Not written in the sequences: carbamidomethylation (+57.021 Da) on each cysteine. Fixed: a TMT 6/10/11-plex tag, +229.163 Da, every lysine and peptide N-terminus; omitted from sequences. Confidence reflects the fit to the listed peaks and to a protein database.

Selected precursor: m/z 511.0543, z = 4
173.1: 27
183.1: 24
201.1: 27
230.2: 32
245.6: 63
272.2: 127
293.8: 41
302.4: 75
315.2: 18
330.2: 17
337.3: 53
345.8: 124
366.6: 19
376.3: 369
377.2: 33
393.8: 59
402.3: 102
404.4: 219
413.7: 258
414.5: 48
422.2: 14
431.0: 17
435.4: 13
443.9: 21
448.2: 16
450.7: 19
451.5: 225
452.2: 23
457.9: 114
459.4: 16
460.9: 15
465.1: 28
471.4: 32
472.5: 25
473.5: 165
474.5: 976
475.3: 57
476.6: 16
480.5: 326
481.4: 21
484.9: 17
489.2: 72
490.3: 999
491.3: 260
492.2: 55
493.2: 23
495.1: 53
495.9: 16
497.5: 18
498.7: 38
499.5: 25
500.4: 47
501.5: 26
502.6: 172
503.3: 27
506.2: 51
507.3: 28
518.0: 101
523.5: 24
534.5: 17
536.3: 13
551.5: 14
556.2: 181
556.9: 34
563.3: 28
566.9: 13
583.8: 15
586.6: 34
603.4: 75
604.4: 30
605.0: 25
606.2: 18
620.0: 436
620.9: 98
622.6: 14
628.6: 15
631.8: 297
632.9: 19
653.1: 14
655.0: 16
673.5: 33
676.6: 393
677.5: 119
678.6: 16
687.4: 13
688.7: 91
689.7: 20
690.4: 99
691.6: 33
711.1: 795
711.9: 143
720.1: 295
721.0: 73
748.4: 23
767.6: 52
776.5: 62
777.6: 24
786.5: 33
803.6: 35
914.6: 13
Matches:
- HLAPHENPIISLNK | 99%
Mods: only the fixed ones
Molecular formula: C87[13C]8H155N23[15N]2O24
Bonds covered: 7 of 13
Measured neutral mass: 2040.188 Da
Residues the ladder does not order: H1-E6, N7-P8
Matched peaks: y4++ 345.8, y1 376.3, y1 iso1 377.2, y5++ 402.3, b9+++ 413.7, b10+++ 451.5, b6++ 457.9, b11+++ or b2 480.5, y2 490.3, y2 iso1 491.3, b12+++ 518.0, b8++ 563.3, y3 603.4, y3 iso1 604.4, b9++ 620.0, b10++ 676.6, y4 690.4, y4 iso1 691.6, b11-H2O++ 711.1, b11++ 720.1, b12++ 776.5, y5 803.6

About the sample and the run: The material is from Homo sapiens. Proteolysis was carried out with trypsin. Spectra from Orbitrap Fusion, fragmentation method CID. Expect fragment mass errors of up to 0.5 m/z.